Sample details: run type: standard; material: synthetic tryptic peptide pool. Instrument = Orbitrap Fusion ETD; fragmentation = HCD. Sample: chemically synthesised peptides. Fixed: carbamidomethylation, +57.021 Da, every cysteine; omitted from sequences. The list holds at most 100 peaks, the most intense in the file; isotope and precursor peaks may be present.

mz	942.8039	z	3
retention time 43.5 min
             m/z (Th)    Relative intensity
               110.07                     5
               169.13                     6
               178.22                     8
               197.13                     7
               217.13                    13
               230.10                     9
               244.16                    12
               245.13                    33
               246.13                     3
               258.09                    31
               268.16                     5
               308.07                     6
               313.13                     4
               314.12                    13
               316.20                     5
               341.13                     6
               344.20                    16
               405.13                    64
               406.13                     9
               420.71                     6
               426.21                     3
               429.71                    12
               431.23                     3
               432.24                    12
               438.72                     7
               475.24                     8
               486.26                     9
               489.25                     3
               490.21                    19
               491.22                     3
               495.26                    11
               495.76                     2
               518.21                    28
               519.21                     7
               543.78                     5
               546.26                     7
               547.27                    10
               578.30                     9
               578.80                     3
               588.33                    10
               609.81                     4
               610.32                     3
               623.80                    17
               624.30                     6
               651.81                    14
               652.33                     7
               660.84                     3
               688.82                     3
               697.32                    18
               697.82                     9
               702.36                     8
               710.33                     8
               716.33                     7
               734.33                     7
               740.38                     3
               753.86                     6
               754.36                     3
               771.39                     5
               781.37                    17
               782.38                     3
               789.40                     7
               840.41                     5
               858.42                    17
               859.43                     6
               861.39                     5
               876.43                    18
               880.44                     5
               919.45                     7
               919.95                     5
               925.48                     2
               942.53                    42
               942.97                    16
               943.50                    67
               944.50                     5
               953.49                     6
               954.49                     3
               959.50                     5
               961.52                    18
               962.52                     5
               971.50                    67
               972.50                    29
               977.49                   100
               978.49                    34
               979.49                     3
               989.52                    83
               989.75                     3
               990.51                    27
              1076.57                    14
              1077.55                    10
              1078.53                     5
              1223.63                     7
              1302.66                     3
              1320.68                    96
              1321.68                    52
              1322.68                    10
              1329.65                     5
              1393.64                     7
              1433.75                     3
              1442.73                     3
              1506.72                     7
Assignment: HSLHLNSSIPCM(ox)IPFVPVAYDTSPK [99%]
Modifications: oxidation on M12
Elemental formula: C127H196N32O37S2
Monoisotopic mass: 2825.3881 Da
Precursor error: +0.6 ppm
Bonds covered: 19 of 24
Marked peaks:
m/z 110.07: imm. H
m/z 169.13: int. VP-CO
m/z 197.13: int. VP
m/z 217.13: int. PF-CO
m/z 230.10: int. PC-CO
m/z 244.16: y2
m/z 245.13: int. PF
m/z 246.13: int. PF iso1
m/z 258.09: int. PC
m/z 268.16: int. PVA
m/z 308.07: int. CM(ox)
m/z 344.20: int. PFV
m/z 405.13: int. PCM(ox)
m/z 406.13: int. PCM(ox) iso1
m/z 429.71: b8-H2O 2+
m/z 431.23: int. PVAY
m/z 432.24: y4
m/z 438.72: b8 2+
m/z 475.24: b4
m/z 486.26: b9-H2O 2+
m/z 489.25: y9 2+
m/z 495.26: b9 2+
m/z 495.76: b9 2+ iso1
m/z 518.21: int. IPCM(ox)
m/z 519.21: int. IPCM(ox) iso1
m/z 543.78: b10 2+
m/z 546.26: int. PVAYD
m/z 547.27: y5
m/z 588.33: b5
m/z 623.80: b11 2+
m/z 624.30: b11 2+ iso1
m/z 652.33: y12-NH3 2+
m/z 660.84: y12 2+
m/z 688.82: b12-NH3 2+
m/z 697.32: b12 2+
m/z 697.82: b12 2+ iso1
m/z 702.36: b6
m/z 710.33: y6
m/z 753.86: b13 2+
m/z 754.36: b13 2+ iso1
m/z 771.39: b7-H2O
m/z 781.37: y7
m/z 782.38: y7 iso1
m/z 789.40: b7
m/z 858.42: b8-H2O
m/z 859.43: b8-H2O iso1
m/z 876.43: b8
m/z 880.44: y8
m/z 919.45: y16 2+
m/z 919.95: y16 2+ iso1
m/z 961.52: a9
m/z 962.52: a9 iso1
m/z 971.50: b9-H2O
m/z 972.50: b9-H2O iso1
m/z 977.49: y9
m/z 978.49: y9 iso1
m/z 979.49: y9 iso2
m/z 989.52: b9
m/z 990.51: b9 iso1
m/z 1076.57: y10
m/z 1223.63: y11
m/z 1302.66: y12-H2O
m/z 1320.68: y12
m/z 1321.68: y12 iso1
m/z 1322.68: y12 iso2
m/z 1329.65: b12-CH4SO
m/z 1393.64: b12
m/z 1433.75: y13
m/z 1442.73: b13-CH4SO
m/z 1506.72: b13